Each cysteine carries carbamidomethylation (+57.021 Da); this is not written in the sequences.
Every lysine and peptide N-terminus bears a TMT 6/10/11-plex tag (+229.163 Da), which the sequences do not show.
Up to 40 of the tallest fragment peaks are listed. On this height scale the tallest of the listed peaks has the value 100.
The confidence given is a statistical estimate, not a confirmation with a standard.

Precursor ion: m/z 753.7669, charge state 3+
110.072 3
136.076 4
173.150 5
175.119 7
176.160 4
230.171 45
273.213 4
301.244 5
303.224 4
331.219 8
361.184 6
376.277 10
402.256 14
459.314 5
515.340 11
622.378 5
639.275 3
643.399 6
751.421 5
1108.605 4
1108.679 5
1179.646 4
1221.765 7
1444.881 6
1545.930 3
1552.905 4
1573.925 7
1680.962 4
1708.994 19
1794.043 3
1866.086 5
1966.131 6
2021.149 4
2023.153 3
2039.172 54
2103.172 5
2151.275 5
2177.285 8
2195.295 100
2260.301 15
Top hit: TAIQTTEIKEYM[Oxidation]K
ID confidence: near certain
Mods: oxidation on M12
Order not shown by the fragments: T5-K9, Y11-M12
Identified fragments:
- 136.076: imm. Y
- 230.171: cleaved tag
- 303.224: a1
- 331.219: b1
- 376.277: y1
- 402.256: b2
- 459.314: y2-CH4SO
- 515.340: b3
- 622.378: y3-CH4SO
- 643.399: b4
- 751.421: y4-CH4SO
- 1108.679: y5-CH4SO
- 1221.765: y6-CH4SO
- 1444.881: b9
- 1545.930: a10
- 1552.905: y9-CH4SO
- 1573.925: b10
- 1680.962: y10-CH4SO
- 1794.043: y11-CH4SO

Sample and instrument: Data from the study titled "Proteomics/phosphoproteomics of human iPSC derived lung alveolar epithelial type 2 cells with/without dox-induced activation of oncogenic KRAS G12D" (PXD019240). The origin of the sample is Homo sapiens. Sample details: strain: iPSC line with NKX2-1 GFP and SFTPC tdTomato reporters; material: iPSC-derived alveolar epithelial type 2 cells; genotype: doxycycline-inducible KRAS G12D in AAVS1; extract: whole proteome; tmt mix: doxycycline vs vehicle. The sample was digested using trypsin. Measured on Q Exactive HF-X. The peak lists were processed by MaxQuant, which moves fragments of known charge to their 1+ m/z.